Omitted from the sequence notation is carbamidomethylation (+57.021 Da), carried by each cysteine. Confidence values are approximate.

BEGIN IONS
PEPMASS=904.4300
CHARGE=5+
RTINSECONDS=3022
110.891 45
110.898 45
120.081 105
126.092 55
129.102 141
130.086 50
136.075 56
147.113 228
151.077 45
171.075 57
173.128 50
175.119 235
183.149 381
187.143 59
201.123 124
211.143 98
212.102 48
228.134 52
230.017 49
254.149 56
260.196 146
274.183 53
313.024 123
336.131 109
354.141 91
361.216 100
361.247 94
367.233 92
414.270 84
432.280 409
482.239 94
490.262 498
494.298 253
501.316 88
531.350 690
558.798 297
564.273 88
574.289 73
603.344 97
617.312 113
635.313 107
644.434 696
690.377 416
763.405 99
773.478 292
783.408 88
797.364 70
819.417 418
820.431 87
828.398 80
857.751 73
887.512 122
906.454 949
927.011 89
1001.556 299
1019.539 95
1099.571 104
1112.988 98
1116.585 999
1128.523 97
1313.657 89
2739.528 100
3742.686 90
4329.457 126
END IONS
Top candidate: (ac)-ILTNGCPGGESKCVVRVEECRGPTDCGWGKPISESLESVR
Posterior probability: 0.90
Mods: acetylation on the N-terminus | Chemical formula: C187H305N57O65S4 | Calculated mass: 4517.1196 Da | Mass error: -1.3 ppm | Explained intensity: 38% | Protein's organism: Homo sapiens | Residues whose order the peaks leave open: I1-K30
Fragment ions: {"175.119": "y1", "212.102": "internal PGG", "274.183": "y2", "361.216": "y3", "490.262": "y4", "558.798": "y10²⁺", "603.344": "y5", "690.377": "y6", "819.417": "y7", "906.454": "y8", "1019.539": "y9", "1099.571": "y10-NH3", "1116.585": "y10"}

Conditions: Origin (species): Homo sapiens. The fragmentation method was HCD.